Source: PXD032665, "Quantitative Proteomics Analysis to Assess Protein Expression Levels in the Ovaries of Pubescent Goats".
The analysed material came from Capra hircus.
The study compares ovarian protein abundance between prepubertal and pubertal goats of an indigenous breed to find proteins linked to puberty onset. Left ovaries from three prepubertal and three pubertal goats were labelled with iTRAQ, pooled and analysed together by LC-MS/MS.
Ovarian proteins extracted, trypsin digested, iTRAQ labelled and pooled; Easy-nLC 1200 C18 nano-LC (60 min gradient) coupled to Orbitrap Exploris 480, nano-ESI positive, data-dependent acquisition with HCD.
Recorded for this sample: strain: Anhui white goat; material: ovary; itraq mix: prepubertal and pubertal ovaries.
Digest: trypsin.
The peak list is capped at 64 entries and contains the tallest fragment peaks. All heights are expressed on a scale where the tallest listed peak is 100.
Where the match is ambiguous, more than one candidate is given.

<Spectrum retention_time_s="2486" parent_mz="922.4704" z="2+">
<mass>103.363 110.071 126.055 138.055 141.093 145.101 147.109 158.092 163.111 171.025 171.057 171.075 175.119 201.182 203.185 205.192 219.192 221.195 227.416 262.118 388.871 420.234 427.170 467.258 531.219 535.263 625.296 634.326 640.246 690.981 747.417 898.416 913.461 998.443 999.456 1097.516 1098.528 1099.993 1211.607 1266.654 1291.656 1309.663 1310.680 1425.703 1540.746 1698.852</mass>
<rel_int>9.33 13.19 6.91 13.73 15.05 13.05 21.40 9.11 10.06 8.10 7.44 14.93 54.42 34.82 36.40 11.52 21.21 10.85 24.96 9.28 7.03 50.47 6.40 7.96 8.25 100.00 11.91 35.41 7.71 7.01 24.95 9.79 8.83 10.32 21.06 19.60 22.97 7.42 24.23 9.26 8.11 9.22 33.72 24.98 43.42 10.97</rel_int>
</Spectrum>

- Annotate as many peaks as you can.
  y1 +R 175.12, y5 625.30, y9 998.44, y10 +V 1097.52, y12 +VI 1309.66, b1 +[iTRAQ8plex]-D 420.23, b2 +D 535.26, b3 +V 634.33, b4 +I 747.42, b12 1540.75, y1-17 158.09, y12-18 1291.66, precursor-18^2+ 913.46, y10 isotope 1098.53

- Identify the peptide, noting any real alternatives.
  1. [iTRAQ8plex]-DDVIVTASNFSSER	0.99

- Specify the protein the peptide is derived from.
  GTP-binding protein 1 (GTPBP1, A0A452EQP5), residues 345 to 358.